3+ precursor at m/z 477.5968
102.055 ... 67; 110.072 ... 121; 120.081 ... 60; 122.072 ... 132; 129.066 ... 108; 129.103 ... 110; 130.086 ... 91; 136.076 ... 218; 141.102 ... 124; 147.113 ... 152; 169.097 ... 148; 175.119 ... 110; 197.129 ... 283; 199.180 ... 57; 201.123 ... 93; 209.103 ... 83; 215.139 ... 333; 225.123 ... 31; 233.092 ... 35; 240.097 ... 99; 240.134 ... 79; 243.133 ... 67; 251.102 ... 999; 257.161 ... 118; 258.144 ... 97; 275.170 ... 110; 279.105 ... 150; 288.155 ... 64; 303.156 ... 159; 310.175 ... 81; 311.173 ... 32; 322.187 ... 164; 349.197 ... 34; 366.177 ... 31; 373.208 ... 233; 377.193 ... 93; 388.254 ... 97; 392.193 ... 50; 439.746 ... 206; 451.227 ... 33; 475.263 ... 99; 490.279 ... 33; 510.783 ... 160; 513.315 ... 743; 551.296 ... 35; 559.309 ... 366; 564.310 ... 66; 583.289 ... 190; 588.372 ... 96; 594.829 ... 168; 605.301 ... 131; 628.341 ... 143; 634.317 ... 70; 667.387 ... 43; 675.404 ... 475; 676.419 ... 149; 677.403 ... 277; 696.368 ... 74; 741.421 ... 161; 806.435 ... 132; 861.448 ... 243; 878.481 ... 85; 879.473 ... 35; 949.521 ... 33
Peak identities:
| m/z | ion |
|---|---|
| 513.315 | y4 |
| 559.309 | y10++ |
| 215.139 | a2 |
| 373.208 | y10+++ |
| 439.746 | y7++ |
| 594.829 | y11++ |
| 322.187 | internal-AHL |
| 741.421 | y6 |
| 510.783 | y9++ |
| 628.341 | y5 |
| 605.301 | internal-PAAHLD |
| 110.072 | H immonium |
| 257.161 | y4++ |
| 175.119 | y1 |
| 475.263 | y8++ |
| 377.193 | internal-PAAH |
| 878.481 | y7 |
| 240.134 | internal-APA |
| 102.055 | a1 |
| 243.133 | b2 |
| 490.279 | internal-PAAHL |
| 949.521 | y8 |
| 311.173 | internal-APAA |
| 225.123 | b2-H2O |
| 366.177 | internal-HLD |
Best hit: EIAPAAHLDPQLR - very strong
Theoretical neutral mass: 1429.7678 Da
Precursor error: +0.6 ppm
Bonds covered: 9 of 12
Organism: Homo sapiens
Measured neutral mass: 1429.769 Da

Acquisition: The analysed material came from Homo sapiens. Peptides were fragmented with HCD.